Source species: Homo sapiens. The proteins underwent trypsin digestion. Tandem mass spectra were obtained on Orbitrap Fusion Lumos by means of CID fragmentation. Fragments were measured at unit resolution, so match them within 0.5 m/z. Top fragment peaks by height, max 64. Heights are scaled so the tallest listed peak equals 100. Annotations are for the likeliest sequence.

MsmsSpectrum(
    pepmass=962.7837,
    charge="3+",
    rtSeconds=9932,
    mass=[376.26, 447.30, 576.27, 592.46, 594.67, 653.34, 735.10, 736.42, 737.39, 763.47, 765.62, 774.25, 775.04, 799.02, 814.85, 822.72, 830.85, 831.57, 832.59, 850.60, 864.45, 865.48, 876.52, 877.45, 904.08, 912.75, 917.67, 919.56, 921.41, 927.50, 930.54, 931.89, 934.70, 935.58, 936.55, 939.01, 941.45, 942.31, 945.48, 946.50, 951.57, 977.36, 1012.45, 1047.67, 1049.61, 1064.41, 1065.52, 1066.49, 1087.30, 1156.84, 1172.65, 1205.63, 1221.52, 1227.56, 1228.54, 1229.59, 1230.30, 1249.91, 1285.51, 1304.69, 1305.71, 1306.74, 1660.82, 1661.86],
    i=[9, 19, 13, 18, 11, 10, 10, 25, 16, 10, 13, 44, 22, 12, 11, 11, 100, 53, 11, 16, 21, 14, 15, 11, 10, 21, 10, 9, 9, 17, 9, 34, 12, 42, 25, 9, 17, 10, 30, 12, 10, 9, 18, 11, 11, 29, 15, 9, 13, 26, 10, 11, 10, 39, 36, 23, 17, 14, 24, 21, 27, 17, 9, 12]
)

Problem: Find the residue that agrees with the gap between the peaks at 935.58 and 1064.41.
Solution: The gap amounts to 128.83; the matching residue is glutamate (E) at residue mass 129.04.

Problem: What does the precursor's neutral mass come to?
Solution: Neutral mass = 3 × (m/z − 1.00728) = 2885.329 Da.

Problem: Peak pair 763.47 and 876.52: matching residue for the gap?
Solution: That is a gap of 113.05, so it matches leucine or isoleucine (L/I) (residue mass 113.08).

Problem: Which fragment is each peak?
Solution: 447.30: y5, 576.27: y6 +E, 736.42: y7 +C[+57.0215], 864.45: y8 +Q, 935.58: y9 +A, 1064.41: y10 +E, 1227.56: y11 +Y, 735.10: y13^2 +QI, 977.36: y18^2, 763.47: b4, 876.52: b5 +L, 1047.67: b7 +GN, 1205.63: b9 +SA, 1304.69: b10 +V, 774.25: b12^2 +NQ, 830.85: b13^2 +I, 865.48: y8 isotope, 936.55: y9 isotope, 1065.52: y10 isotope, 1228.54: y11 isotope

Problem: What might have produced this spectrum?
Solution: {"[+229.1629]-LMC[+57.0215]ELGNSAVNQIYEAQC[+57.0215]EGAGSR": "99%"}

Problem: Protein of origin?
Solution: Arf-GAP with coiled-coil, ANK repeat and PH domain-containing protein 3 (ACAP3, Q96P50), residues 470 to 493.

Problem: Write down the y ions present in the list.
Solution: y5, y6, y7, y8, y9, y10, y11, y13 and y18.

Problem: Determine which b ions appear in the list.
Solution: b4, b5, b7, b9, b10, b12 and b13.

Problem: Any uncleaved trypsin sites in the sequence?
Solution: None.